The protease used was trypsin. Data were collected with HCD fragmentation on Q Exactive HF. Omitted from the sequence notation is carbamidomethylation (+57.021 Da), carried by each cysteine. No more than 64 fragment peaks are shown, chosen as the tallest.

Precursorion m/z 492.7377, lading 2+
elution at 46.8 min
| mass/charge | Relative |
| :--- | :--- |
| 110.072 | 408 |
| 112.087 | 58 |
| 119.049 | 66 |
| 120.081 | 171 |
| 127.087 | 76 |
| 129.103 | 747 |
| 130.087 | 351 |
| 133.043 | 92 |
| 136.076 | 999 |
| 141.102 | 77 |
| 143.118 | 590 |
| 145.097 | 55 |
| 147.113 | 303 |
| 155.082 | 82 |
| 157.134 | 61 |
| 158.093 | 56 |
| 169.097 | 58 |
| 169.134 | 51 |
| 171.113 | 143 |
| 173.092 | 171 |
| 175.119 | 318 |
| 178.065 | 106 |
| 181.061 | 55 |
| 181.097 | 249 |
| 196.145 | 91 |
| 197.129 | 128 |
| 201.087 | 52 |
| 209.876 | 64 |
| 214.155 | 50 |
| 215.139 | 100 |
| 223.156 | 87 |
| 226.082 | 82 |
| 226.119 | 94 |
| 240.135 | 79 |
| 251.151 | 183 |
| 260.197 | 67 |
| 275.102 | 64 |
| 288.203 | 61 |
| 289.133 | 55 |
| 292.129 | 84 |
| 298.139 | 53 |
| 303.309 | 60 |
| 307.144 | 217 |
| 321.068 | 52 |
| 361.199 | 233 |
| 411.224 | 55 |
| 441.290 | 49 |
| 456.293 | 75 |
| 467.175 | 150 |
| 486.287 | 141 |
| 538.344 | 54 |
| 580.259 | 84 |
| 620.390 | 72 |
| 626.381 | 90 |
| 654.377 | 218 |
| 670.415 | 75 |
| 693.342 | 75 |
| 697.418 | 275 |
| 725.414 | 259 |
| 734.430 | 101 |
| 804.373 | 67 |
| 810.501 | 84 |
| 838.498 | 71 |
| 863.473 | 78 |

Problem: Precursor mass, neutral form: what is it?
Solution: The value is 983.461 Da, the product of (m/z − 1.00728) and 2.

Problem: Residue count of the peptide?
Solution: It has 7 residues.

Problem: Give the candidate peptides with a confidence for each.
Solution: {"YQLLCCK": 0.99}

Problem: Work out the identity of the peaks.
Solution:
- 147.113: y1
- 307.144: y2
- 467.175: y3
- 580.259: y4
- 693.342: y5
- 292.129: b2
- 129.103: y1-18
- 130.087: y1-17
- 289.133: y2-18
- 804.373: y6-17
- 275.102: b2-17
- 133.043: immonium C(cam)
- 136.076: immonium Y